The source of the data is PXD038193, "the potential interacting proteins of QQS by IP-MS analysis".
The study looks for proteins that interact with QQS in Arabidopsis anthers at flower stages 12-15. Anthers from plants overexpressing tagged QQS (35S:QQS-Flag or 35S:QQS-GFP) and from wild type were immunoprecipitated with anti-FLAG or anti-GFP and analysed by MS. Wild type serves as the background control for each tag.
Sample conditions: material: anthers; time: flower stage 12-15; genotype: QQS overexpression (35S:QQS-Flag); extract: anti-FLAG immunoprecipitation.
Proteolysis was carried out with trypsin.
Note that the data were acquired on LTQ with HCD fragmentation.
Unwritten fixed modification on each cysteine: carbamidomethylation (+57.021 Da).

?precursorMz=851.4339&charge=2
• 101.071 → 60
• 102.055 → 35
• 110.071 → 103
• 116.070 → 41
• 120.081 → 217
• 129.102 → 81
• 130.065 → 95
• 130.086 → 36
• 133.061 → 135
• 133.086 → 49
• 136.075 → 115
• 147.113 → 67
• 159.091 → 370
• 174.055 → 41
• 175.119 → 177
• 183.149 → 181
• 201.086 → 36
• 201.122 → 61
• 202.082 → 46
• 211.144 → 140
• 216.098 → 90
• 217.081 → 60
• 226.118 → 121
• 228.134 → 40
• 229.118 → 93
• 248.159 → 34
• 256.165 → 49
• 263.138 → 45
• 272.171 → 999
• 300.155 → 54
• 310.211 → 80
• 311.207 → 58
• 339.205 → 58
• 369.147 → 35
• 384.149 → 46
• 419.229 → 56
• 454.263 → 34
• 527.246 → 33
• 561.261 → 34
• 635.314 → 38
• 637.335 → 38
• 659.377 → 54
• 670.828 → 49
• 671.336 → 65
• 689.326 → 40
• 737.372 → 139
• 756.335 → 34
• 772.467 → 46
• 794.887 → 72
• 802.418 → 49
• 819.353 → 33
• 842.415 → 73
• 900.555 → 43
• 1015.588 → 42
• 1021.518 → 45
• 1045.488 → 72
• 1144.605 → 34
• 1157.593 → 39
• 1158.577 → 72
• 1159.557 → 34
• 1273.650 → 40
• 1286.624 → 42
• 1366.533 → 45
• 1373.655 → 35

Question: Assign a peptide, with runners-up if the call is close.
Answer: IDAEEEDKLEEILR (confident)

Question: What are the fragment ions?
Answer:
- 102.055: imm(E)
- 175.119: y1
- 201.122: a2
- 229.118: b2
- 300.155: b3
- 637.335: y10 2+
- 659.377: y5
- 737.372: y12 2+
- 772.467: y6
- 794.887: y13 2+
- 842.415: precursor-H2O 2+
- 900.555: y7
- 1015.588: y8
- 1144.605: y9
- 1273.650: y10

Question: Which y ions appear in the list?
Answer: y1, y5, y6, y7, y8, y9, y10, y12 and y13.